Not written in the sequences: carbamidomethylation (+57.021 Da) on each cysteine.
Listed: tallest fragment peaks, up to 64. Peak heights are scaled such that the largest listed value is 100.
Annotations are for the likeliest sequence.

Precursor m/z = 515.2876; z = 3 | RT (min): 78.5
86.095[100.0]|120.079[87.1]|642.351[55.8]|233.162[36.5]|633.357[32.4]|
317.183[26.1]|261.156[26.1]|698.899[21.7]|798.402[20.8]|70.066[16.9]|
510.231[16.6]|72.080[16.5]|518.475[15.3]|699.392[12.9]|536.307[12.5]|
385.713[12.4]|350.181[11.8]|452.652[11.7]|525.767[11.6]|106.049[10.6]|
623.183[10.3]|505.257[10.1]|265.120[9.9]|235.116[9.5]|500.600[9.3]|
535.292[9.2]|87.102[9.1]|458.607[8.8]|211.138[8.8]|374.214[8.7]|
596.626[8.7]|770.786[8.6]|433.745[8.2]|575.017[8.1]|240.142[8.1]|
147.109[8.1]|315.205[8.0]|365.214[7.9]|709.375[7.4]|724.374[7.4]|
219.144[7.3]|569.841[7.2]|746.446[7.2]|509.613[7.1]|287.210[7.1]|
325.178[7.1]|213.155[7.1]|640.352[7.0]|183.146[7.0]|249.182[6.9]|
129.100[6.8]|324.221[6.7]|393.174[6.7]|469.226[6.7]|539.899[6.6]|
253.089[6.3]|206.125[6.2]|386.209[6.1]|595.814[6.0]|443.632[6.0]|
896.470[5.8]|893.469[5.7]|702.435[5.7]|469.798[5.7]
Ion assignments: y4 536.31 | y5 633.36 | y5++ 317.18 | y6 746.45 | y11++ 642.35 | y12++ 698.90 | b2 261.16 | b6++ 350.18 | b7 798.40 | y1-H2O 129.10 | y6-NH3++ 365.21 | a2 233.16 | precursor-NH3+++ 509.61 | imm. P 70.07 | imm. V 72.08 | imm. L/I 86.10 | imm. F 120.08
Best match: FLVDHSVIPLFEK, probability 0.99
Modifications: none | Calculated monoisotopic mass: 1542.8446 Da | Share of listed intensity explained: 56% | Cleavages seen: 6 of 12 | Order not fixed by the main ion series: V3-S6, L10-K13

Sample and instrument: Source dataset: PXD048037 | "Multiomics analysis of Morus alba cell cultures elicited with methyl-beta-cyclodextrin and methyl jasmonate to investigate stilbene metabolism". Species: Morus alba. Conditions of this sample: material: suspension culture cells; extract: total protein, phenol extraction, tryptic digest. The peptides result from digestion with trypsin. Which instrument and fragmentation? 6550 iFunnel Q-TOF LC/MS and CID.